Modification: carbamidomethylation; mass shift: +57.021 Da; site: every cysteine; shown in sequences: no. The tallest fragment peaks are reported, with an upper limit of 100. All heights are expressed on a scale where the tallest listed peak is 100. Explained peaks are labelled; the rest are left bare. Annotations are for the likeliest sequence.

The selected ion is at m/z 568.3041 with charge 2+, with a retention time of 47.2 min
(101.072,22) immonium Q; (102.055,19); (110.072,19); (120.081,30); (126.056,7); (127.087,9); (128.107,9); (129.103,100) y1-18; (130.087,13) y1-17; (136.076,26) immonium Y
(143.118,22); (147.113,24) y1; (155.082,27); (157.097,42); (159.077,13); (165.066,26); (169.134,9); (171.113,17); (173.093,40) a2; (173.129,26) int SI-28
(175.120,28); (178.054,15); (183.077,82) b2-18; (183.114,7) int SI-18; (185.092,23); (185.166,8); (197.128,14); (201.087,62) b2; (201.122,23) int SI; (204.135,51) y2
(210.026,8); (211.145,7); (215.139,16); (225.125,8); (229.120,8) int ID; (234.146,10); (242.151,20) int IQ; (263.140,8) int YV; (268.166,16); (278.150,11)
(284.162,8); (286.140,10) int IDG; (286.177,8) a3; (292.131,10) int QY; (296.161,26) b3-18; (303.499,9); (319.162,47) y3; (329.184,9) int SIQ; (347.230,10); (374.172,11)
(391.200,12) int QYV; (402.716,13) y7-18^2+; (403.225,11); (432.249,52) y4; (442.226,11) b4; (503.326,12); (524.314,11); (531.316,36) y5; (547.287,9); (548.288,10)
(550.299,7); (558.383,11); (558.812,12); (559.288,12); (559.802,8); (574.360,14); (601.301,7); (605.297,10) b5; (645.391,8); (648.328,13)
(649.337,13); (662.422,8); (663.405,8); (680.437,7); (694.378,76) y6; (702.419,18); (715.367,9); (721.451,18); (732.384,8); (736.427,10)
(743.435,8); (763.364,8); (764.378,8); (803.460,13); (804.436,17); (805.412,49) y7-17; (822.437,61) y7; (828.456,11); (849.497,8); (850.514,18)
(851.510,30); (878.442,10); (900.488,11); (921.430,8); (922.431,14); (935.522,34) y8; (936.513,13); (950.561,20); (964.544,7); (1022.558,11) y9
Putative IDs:
* (ac)-ASIQYVIDGK, probability 0.85
* something else, probability 0.15
Modifications: acetylation on the N-terminus | Molecular formula: C51H82N12O17 | Monoisotopic mass: 1134.5921 Da | Precursor error: +1.4 ppm | From protein: Sugar ABC transporter substrate-binding protein (chvE, A0ABT6TLF7) | Location: 284-293 | Stretches of unproven order: none

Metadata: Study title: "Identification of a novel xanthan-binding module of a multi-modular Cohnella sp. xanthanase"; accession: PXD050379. Organism of origin: Cohnella sp. Culture supernatants in LDS buffer, short NuPAGE run, in-gel trypsin digestion; nanoLC C18 110 min gradient on Q Exactive HF-X, positive DDA HCD; MaxQuant LFQ. Recorded for this sample: strain: 56 VKM B-36720; genome: JAZDQE000000000; material: culture supernatant (secretome); extract: in-gel tryptic digest. Proteolysis: trypsin. Fragmentation: HCD.